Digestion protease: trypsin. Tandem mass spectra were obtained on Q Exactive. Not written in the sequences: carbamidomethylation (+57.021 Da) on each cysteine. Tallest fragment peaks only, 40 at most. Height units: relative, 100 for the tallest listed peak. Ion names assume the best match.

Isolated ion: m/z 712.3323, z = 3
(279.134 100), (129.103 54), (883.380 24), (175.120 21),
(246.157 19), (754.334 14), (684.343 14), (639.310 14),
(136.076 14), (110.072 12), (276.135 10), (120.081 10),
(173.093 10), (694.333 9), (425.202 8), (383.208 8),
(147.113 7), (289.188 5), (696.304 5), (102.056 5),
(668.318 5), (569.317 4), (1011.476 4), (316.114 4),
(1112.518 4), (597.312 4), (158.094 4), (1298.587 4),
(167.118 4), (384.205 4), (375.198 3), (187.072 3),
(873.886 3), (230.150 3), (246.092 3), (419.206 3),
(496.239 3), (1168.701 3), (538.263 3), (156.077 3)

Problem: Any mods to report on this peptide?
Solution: None.

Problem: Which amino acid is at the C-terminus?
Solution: The residue is arginine (R).

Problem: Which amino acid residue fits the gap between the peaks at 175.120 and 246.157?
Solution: The difference is 71.037, which corresponds to alanine (A), residue mass 71.037.

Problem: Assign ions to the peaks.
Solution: 102.056: imm(E) | 136.076: imm(Y) | 158.094: y1-NH3 | 175.120: y1 | 246.157: y2 | 316.114: int(EGE) | 375.198: y3 | 538.263: y4 | 639.310: y5 | 754.334: y6 | 873.886: y15++ | 883.380: y7 | 1011.476: y8 | 1112.518: y9 | 1298.587: y11

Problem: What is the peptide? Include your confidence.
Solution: KMEGEVYGETKEDTYEAR (probable, 90%)

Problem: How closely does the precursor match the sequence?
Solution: theoretical_mz=712.3248; error=+10.6 ppm.